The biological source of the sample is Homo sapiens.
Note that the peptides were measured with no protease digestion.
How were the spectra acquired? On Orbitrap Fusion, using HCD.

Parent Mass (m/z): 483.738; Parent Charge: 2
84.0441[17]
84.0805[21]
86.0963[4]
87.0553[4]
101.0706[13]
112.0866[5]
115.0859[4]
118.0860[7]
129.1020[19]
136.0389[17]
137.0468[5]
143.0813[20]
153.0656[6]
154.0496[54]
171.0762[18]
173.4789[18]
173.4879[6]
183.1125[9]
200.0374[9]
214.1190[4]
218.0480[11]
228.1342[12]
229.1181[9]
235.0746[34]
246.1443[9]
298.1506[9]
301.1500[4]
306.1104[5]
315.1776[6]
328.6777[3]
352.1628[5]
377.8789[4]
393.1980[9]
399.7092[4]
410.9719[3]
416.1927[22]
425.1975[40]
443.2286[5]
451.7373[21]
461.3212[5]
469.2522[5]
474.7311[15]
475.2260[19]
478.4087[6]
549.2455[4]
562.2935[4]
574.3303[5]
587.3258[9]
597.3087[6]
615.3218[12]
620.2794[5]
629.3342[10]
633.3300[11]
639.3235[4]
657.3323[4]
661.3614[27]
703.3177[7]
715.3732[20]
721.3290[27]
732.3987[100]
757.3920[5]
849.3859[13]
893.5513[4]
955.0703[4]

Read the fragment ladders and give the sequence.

Taking the precursor at m/z 483.738 with its charge of 2+, we get a neutral mass of 965.461 Da.

Start at 19.018 (water plus a proton) and follow the y series from the C-terminus:
y1 118.0860: +99.0682 = V
y2 246.1443: +128.0583 = Q
y(n) 574.3303: +328.1860 = an unassigned stretch
y(n) 661.3614: +87.0311 = S
y(n) 732.3987: +71.0373 = A
Final y -> MH+: 234.07 = a gap consistent with M(+15.99) + S

From the N-terminus, the b series, with one proton (1.007) as its origin:
b2 235.0746: +234.0673 = a gap consistent with C + M, or M(+15.99) + S
b3 306.1104: +71.0358 = A
b5 549.2455: +243.1351 = a gap consistent with D + K, or R + S
b6 620.2794: +71.0339 = A
b7 721.3290: +101.0496 = T
b8 849.3859: +128.0569 = Q
Subtract the last b ion from the whole peptide (MH+, less water): 99.07 = V

Between the cleavages of b 549.2455 and y 574.3303, by the precursor mass: 156.10 = R

Together the steps give (234.0673 Da)ASRATQV, with each open stretch written as its mass.

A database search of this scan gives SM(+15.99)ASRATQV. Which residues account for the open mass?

234.0673 Da is SM(+15.99), whose residues add up to 234.067.
Its calculated mass is 965.460 Da, and the precursor gives 965.461.

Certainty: 99%
Matched peaks: y_7+ at 732.3987; b_8++ at 425.1975; b_2+ at 235.0746; b_7+ at 721.3290; y_6+ at 661.3614; b_8-H2O++ at 416.1927; precursor-CH4SO++ at 451.7373; y_7-NH3+ at 715.3732; precursor-NH3++ at 475.2260; b_2-CH4SO+ at 171.0762; imm Q-NH3 at 84.0441; precursor-H2O++ at 474.7311; imm Q at 101.0706; b_8+ at 849.3859; y_2-H2O+ at 228.1342; y_2-NH3+ at 229.1181; y_2+ at 246.1443; y_1+ at 118.0860; b_7-H2O+ at 703.3177; internal-ASR at 315.1776; y_5+ at 574.3303; b_6+ at 620.2794; b_7-H2O++ at 352.1628; b_3+ at 306.1104; imm R-NH3 at 112.0866; b_5+ at 549.2455; b_7-CH4SO+ at 657.3323; internal-ATQ at 301.1500